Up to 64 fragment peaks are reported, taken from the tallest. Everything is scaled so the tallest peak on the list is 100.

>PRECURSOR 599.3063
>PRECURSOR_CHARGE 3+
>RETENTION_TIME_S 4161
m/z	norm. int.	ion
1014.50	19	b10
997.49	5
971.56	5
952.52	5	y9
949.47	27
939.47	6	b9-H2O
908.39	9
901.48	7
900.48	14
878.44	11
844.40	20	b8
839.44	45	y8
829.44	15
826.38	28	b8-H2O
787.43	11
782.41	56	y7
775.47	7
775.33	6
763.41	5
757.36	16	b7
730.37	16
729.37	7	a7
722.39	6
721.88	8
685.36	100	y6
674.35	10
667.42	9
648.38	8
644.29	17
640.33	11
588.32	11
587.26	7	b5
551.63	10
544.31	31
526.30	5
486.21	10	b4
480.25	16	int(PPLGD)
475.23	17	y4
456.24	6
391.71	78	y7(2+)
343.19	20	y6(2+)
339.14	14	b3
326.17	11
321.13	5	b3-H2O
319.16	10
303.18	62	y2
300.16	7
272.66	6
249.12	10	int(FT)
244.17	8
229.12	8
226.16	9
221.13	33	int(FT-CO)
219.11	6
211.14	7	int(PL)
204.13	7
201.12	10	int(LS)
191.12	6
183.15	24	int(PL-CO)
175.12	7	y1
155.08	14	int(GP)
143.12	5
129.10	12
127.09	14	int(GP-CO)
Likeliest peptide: SNHFTGLSLGPPLGDQR, very strong
Calculated mass: 1794.9013 Da | Error: -2.3 ppm | Bond coverage: 11 of 16 | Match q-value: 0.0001 | Observed mass: 1794.897 Da

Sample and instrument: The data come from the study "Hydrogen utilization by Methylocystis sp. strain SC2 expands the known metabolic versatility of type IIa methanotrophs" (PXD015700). The biological material was derived from Methylocystis hydrogenophila. Cell pellets lysed by sonication in 2% sodium deoxycholate with TCEP at 95 °C, alkylated with iodoacetamide, digested with LysC and trypsin, SDC removed with TFA, C18 desalted; label-free LC-MS/MS on Q Exactive. enzyme=trypsin. Mass spectrometer: Q Exactive.